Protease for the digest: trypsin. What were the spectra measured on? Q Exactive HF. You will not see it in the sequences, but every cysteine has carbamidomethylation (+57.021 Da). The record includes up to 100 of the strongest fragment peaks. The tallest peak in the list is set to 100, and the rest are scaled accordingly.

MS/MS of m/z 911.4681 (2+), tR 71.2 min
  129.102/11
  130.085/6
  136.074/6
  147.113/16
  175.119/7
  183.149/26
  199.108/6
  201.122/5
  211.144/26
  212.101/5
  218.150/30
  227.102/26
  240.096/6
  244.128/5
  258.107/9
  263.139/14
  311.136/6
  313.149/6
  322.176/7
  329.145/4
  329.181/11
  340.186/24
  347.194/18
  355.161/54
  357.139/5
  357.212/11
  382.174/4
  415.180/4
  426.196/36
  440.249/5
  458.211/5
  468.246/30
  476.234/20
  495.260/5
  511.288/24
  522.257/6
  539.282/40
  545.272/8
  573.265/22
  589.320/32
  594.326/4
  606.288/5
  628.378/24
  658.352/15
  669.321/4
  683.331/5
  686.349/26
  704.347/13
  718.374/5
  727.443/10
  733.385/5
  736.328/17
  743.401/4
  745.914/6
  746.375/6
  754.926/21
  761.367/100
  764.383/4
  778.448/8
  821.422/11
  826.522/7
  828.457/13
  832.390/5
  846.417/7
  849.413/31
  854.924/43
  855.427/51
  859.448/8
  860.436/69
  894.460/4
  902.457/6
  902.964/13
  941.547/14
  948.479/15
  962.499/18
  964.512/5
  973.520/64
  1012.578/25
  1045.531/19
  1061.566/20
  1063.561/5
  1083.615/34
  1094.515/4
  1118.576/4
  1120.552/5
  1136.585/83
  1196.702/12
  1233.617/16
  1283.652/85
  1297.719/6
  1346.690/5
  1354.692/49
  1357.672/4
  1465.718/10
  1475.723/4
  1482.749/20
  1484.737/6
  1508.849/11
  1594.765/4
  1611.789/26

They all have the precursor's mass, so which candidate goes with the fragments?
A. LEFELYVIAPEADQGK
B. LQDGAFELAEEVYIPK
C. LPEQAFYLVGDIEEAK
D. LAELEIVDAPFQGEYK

The answer is C, LPEQAFYLVGDIEEAK. Counting the matched b and y ions gives 3 for A, 3 for B, 25 for C and 2 for D.

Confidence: 0.99
Assignments: y(1)-H2O 129.102; y(1)-NH3 130.085; imm. Y 136.074; y(1) 147.113; a(2) 183.149; internal PE-CO 199.108; y(2)-NH3 201.122; b(2) 211.144; y(2) 218.150; internal PE 227.102; internal EQ-H2O 240.096; internal EQ 258.107; internal EQA-H2O 311.136; b(3)-H2O 322.176; internal EQA 329.145; y(3)-H2O 329.181; b(3) 340.186; y(3) 347.194; internal PEQ 355.161; internal AFY 382.174; internal GDIE 415.180; internal PEQA 426.196; a(4) 440.249; b(4) 468.246; y(4) 476.234; internal AFYL 495.260; a(5) 511.288; b(5)-NH3 522.257; b(5) 539.282; internal PEQAF 573.265; y(5) 589.320; a(6) 658.352; b(6)-NH3 669.321; b(6) 686.349; y(6) 704.347; internal PEQAFY 736.328; y(7) 761.367; a(7) 821.422; b(7)-NH3 832.390; y(15)-NH3++ 846.417; b(7) 849.413; y(15)++ 854.924; y(15)++ isotope 855.427; y(8) 860.436; precursor-H2O++ 902.457; b(8) 962.499; y(9) 973.520; b(9) 1061.566; y(10) 1136.585; b(11) 1233.617; y(11) 1283.652; b(12) 1346.690; y(12) 1354.692; y(13)-NH3 1465.718; y(13) 1482.749; y(14)-NH3 1594.765; y(14) 1611.789